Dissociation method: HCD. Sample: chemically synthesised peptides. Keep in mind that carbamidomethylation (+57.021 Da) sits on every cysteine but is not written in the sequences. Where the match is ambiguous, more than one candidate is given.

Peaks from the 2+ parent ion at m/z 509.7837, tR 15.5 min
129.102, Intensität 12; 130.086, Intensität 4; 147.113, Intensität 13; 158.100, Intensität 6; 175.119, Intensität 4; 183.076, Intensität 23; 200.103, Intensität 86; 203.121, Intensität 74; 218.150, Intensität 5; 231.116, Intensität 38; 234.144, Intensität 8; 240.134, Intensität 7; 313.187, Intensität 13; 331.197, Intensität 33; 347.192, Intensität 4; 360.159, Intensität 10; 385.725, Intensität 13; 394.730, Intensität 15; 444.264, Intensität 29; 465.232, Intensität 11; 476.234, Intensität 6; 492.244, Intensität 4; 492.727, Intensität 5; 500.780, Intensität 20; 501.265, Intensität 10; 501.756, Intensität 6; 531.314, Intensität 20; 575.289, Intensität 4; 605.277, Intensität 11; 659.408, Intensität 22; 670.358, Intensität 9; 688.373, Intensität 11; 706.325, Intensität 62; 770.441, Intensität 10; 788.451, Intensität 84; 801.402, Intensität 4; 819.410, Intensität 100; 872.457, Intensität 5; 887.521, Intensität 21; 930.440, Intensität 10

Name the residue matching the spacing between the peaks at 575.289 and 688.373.
The two peaks differ by 113.084; this matches leucine or isoleucine (L/I), residue mass 113.084.

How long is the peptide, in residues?
9 amino acid residues.

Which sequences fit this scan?
MVEKSLPSK
Assignment confidence: 0.99

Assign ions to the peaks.
147.113 -> y1; 234.144 -> y2; 331.197 -> y3; 531.314 -> y5; 659.408 -> y6; 788.451 -> y7; 394.730 -> y7^2; 887.521 -> y8; 444.264 -> y8^2; 231.116 -> b2; 360.159 -> b3; 575.289 -> b5; 688.373 -> b6; 872.457 -> b8; 129.102 -> y1-H2O; 130.086 -> y1-NH3; 313.187 -> y3-H2O; 770.441 -> y7-H2O; 385.725 -> y7-H2O^2; 670.358 -> b6-H2O; 203.121 -> a2; 500.780 -> precursor-H2O^2
Likely co-fragmented peptide: AQITEEEAK, charge 2, m/z 509.76; its peaks: 200.103 -> b2; 218.150 -> y2; 347.192 -> y3; 476.234 -> y4; 605.277 -> y5; 706.325 -> y6; 819.410 -> y7